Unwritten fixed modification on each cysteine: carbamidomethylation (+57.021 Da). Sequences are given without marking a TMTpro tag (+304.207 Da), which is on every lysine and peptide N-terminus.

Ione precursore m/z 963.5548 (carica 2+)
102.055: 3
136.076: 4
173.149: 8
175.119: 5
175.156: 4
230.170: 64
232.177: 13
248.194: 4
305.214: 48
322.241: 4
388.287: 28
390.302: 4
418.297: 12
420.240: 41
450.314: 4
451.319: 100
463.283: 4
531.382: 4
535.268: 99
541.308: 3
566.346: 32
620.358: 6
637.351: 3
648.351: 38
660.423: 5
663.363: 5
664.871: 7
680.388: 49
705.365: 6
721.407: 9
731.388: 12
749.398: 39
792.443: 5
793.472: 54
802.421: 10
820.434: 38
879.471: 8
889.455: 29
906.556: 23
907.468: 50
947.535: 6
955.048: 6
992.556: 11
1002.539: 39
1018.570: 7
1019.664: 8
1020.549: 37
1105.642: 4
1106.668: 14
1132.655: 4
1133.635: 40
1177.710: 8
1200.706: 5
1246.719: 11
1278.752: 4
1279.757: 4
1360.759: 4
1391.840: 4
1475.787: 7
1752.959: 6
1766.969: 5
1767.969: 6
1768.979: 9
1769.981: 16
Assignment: DDLTASLILNDK
Estimated probability: 99%
Could also be: nothing close
Mass error: -0.8 ppm; Bonds covered: 11 of 11; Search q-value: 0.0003; Residues the ladder does not order: none
Annotation:
451.319 y1
535.268 b2
793.472 y4
907.468 b6
680.388 y3
305.214 intact tag
420.240 b1
1133.635 b8
1002.539 b7-H2O
749.398 b4
648.351 b3
820.434 b5
1020.549 b7
566.346 y2
889.455 b6-H2O
906.556 y5
1106.668 y7
731.388 b4-H2O
992.556 a7
1246.719 b9
802.421 b5-H2O
721.407 a4
879.471 a6
1177.710 y8
1475.787 b11
620.358 a3
955.048 parent-NH3++
792.443 a5
663.363 y3-NH3
1279.757 y9 isotope
1105.642 a8
1278.752 y9
1360.759 b10
1391.840 y10

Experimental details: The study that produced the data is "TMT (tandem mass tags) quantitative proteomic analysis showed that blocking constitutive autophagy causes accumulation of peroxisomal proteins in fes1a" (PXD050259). The biological source of the sample is Arabidopsis thaliana. The study asks how autophagy contributes to acquired thermotolerance in Arabidopsis lacking the HSP70 co-chaperone FES1a. atg7 and atg7 fes1a seedlings were heat-acclimated, exposed to lethal heat stress and allowed to recover for 24 h, with unstressed seedlings as controls, in three biological replicates. Proteomes were compared by TMT quantitative proteomics. Proteolysis: trypsin. Acquisition details: instrument Q Exactive HF, fragmentation HCD.